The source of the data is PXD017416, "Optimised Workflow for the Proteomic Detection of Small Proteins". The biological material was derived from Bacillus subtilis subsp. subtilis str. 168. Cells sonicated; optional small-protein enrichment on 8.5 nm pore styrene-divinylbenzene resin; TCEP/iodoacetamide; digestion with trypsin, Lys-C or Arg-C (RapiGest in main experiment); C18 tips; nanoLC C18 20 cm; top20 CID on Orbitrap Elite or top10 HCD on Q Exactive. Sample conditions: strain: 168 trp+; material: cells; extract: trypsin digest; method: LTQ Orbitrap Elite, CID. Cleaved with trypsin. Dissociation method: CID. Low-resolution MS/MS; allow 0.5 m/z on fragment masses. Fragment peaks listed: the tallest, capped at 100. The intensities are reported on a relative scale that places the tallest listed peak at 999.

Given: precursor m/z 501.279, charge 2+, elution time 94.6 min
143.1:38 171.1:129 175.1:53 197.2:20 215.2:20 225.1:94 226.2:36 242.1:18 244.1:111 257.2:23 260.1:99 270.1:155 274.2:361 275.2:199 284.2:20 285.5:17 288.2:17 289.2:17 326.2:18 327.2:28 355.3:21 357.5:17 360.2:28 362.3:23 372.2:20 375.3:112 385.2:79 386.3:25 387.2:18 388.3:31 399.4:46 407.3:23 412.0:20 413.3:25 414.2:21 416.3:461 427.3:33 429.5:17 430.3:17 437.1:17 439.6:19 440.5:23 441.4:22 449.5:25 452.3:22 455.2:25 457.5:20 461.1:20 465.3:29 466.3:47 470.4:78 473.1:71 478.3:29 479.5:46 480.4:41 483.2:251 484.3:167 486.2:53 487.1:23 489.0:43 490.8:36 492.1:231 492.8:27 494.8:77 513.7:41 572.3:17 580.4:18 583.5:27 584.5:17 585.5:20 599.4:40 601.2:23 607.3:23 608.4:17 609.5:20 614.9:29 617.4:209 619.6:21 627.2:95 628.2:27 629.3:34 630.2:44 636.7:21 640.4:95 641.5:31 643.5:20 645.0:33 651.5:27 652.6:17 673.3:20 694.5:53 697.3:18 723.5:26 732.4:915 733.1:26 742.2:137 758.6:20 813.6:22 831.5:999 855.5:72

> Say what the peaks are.
a2 = 143.1; b2 = 171.1; y2 = 260.1; b3 = 270.1; y3 = 375.3; b4 = 385.2; b4 isotope = 386.3; y7²⁺ = 416.3; y4-H2O = 486.2; y4-H2O isotope = 487.1; precursor-H2O²⁺ = 492.1; y5 = 617.4; b6 = 627.2; b6 isotope = 628.2; y6 = 732.4; b7 = 742.2; y7 = 831.5; b8 = 855.5

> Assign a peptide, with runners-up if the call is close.
GLVDLEDLK [near certain]

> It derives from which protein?
Probable glycine dehydrogenase (decarboxylating) subunit 2 (gcvPB, P54377), residues 196 to 204.